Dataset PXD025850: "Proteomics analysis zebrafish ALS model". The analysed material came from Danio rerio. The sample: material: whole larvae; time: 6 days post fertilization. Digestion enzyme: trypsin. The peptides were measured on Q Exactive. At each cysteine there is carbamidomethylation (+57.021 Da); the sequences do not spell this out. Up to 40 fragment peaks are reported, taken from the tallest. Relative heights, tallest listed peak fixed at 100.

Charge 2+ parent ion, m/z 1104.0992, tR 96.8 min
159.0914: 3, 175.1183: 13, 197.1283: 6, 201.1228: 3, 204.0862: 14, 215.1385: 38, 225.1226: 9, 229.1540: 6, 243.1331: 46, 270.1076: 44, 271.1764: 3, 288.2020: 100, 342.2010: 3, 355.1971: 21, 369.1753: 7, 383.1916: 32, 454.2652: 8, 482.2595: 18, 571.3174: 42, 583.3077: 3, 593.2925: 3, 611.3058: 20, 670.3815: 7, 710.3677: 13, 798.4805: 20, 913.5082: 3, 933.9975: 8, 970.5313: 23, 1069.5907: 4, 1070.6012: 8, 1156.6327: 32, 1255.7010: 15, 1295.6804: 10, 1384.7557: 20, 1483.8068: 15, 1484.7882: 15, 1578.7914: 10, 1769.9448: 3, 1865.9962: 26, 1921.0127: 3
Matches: {"EIVPGDIVEVSVGDKVPADIR": "99%"}
Modifications: none
Elemental formula: C97H163N25O33
Matched intensity: 82%
Peak annotations: 175.12 (y1); 197.13 (VP internal); 215.14 (a2); 225.12 (b2-H2O); 243.13 (b2); 270.11 (PGD internal); 271.18 (y2-NH3); 288.20 (y2); 342.20 (b3); 369.18 (VPGD internal); 383.19 (PGDI internal); 482.26 (PGDIV internal); 571.32 (y5); 583.31 (a6); 593.29 (b6-H2O); 611.31 (b6); 670.38 (y6); 798.48 (y7); 913.51 (y8); 970.53 (y9); 1069.59 (y10); 1156.63 (y11); 1255.70 (y12); 1384.76 (y13); 1483.81 (y14); 1866.00 (y18)